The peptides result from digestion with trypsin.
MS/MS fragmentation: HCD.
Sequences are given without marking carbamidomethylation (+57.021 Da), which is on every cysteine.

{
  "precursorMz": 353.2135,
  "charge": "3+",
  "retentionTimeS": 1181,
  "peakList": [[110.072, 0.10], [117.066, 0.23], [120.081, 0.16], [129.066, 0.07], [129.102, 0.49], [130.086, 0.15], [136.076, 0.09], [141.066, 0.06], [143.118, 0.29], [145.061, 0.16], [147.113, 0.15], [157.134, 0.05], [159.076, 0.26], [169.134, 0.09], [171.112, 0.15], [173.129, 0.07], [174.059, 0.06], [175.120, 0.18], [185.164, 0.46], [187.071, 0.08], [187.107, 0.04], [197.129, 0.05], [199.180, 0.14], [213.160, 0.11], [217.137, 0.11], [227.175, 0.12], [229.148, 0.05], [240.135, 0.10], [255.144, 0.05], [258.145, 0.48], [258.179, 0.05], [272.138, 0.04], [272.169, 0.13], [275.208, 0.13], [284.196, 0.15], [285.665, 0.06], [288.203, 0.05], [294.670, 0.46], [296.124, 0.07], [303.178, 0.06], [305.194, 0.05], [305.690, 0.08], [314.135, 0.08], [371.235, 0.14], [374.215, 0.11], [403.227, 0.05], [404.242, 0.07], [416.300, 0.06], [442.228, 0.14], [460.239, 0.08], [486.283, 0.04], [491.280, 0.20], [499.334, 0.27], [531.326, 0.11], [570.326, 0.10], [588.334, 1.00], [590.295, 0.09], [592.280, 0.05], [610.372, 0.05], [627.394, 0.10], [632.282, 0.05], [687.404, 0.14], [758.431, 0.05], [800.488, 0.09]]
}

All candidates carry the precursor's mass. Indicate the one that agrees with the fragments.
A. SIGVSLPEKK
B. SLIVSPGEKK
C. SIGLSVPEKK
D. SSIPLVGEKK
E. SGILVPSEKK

Answer E: SGILVPSEKK. The matched b and y ions number 4 for A, 2 for B, 6 for C, 2 for D and 9 for E.

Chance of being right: 99%
Fragment annotation:
y5: 588.33
y1-18: 129.10
b3: 258.15
y5(2+): 294.67
LV-28 internal: 185.16
GI-28 internal: 143.12
a2: 117.07
y4: 491.28
b2: 145.06
GIL internal: 284.20
y1-17: 130.09
y1: 147.11
GI internal: 171.11
y6: 687.40
IL-28 internal: 199.18
PSEK internal: 442.23
y2: 275.21
IL internal: 227.18
LV internal: 213.16
b3-18: 240.14
y5-18: 570.33
VP-28 internal: 169.13
y7: 800.49
PSE internal: 314.14
PSE-18 internal: 296.12
y5-18(2+): 285.67
y8(3+): 305.19
VP internal: 197.13
y2-17: 258.18